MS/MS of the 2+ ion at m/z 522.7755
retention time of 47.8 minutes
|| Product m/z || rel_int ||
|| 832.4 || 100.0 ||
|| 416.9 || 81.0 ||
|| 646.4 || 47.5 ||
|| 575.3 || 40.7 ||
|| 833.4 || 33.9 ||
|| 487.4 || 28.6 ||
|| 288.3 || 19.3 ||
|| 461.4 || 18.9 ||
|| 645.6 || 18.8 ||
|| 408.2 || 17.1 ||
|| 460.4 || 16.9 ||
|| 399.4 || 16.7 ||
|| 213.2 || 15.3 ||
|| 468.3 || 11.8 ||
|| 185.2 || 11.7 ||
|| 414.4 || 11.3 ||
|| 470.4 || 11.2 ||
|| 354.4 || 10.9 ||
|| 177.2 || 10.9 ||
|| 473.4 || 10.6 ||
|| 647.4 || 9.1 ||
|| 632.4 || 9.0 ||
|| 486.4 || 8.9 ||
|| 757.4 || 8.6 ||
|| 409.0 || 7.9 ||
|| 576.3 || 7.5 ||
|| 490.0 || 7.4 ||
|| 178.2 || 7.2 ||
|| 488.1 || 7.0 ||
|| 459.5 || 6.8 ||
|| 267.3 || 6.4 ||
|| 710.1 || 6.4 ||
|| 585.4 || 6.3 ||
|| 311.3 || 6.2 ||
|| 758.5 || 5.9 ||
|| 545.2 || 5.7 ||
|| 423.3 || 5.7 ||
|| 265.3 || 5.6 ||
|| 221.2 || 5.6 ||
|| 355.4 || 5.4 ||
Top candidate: VLWADGDLR
Posterior probability: 99%
Modified residues: none; Formula: C47H73N13O14; Error: -3.4 ppm; Share of listed intensity explained: 65%; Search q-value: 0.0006; Source protein: D-hydantoinase/dihydropyrimidinase (pydB, A0A140FWK2); Location: 436-444; Species: Pseudomonas putida; Measured neutral mass: 1043.536 Da; Order not shown by the fragments: G6-D7, L8-R9
Ions assigned:
832.4  y(7)
416.9  y(7)++
646.4  y(6)
575.3  y(5)
833.4  y(7) 13C
288.3  y(2) or y(5)++
460.4  y(4)
399.4  b(3)
213.2  b(2)
185.2  a(2)
470.4  b(4)
473.4  y(8)++
647.4  y(6) 13C
757.4  b(7)
576.3  y(5) 13C
585.4  b(5)

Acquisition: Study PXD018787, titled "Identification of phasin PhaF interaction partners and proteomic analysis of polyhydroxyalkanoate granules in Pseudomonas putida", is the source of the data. Origin (species): Pseudomonas putida KT2440. Recorded for this sample: strain: KT2440; material: PHA granules; medium: M63 nitrogen-limited minimal medium with 15 mM sodium octanoate; time: 24 hours; extract: sucrose gradient granule isolation. The digesting enzyme was trypsin. Which instrument and fragmentation? LTQ Orbitrap Velos and CID. Fragment tolerance: 0.5 m/z.